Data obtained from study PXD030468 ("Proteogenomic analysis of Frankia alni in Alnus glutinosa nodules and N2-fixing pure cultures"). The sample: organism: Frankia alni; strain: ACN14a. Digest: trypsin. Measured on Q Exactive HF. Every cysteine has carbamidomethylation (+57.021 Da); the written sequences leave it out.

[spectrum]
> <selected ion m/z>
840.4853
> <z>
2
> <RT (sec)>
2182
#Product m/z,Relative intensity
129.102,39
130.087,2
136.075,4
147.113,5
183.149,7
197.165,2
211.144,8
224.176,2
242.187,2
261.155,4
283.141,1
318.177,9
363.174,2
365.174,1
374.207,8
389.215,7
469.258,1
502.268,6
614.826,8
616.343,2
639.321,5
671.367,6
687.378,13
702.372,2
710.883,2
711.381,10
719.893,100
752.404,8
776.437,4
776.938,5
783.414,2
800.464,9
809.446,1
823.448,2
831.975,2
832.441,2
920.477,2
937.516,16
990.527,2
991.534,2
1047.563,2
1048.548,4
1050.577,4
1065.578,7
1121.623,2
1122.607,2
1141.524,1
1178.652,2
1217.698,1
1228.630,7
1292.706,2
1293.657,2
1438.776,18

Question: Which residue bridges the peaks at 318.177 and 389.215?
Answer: Observed difference: 71.038. Matching residue: alanine (A). Residue mass: 71.037.

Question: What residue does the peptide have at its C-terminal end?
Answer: The residue is lysine (K).

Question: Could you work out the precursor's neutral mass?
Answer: The calculation (m/z − 1.00728) × 2 returns 1678.956 Da.

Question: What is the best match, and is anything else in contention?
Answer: KIPLYQHIANLAGNK
Certainty: almost certain
Other contenders: none found

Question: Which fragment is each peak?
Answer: 129.102: y_1-H2O+, 130.087: y_1-NH3+, 136.075: imm Y, 147.113: y_1+, 183.149: int. IP-CO, 211.144: int. IP, 224.176: b_2-H2O+, 242.187: b_2+, 261.155: y_2+, 318.177: y_3+, 374.207: int. PLY, 389.215: y_4+, 469.258: y_9++, 502.268: int. PLYQ, 614.826: y_11++, 616.343: y_6+, 639.321: int. PLYQH, 671.367: y_12++, 687.378: y_7+, 711.381: y_13-NH3++, 719.893: y_13++, 752.404: int. PLYQHI, 776.437: y_14++, 776.938: y_14++ iso1, 800.464: y_8+, 831.975: precursor-NH3++, 937.516: y_9+, 1048.548: y_10-NH3+, 1065.578: y_10+, 1178.652: b_10+, 1228.630: y_11+, 1438.776: y_13+

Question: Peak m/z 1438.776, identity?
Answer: You are looking at y_13+ at m/z 1438.776, which corresponds to the last 13 residues (PLYQHIANLAGNK), charge 1+.

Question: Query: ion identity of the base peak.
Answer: Identity of m/z 719.893: y_13++ - the last 13 residues (PLYQHIANLAGNK), charge 2+.